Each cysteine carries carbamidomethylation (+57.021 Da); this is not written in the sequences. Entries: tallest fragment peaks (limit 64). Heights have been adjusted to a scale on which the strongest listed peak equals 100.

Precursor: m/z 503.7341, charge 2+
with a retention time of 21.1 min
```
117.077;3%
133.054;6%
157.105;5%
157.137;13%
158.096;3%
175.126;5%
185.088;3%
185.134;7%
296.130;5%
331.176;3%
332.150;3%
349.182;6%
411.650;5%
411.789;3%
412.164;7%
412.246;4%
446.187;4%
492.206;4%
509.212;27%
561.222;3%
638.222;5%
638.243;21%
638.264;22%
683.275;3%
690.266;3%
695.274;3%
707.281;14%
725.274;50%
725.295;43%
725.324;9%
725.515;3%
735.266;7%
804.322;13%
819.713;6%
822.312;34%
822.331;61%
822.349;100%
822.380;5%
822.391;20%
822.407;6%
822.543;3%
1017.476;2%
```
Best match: ALPSECSSR 99%
Modifications: only the fixed ones
Chemical formula: C39H67N13O16S
Calculated monoisotopic mass: 1005.4549 Da
Backbone bonds with an ion: 5 of 8
Protein match: Peptidoglycan recognition protein 1 (Pglyrp1, O88593)
Location: 28-36
Stretches of unproven order: A1-L2, S7-R9
Assigned peaks: y3 = 349.182, y4 = 509.212, y5 = 638.264, y6 = 725.295, y7 = 822.349, b2 = 185.134, y1-NH3 = 158.096, y3-H2O = 331.176, y6-H2O = 707.281, y7-H2O = 804.322, a2 = 157.137

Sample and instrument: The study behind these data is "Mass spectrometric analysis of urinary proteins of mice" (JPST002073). The analysed material came from Mus musculus. Recorded for this sample: material: urine. The digestion used trypsin. The data come from TripleTOF 5600.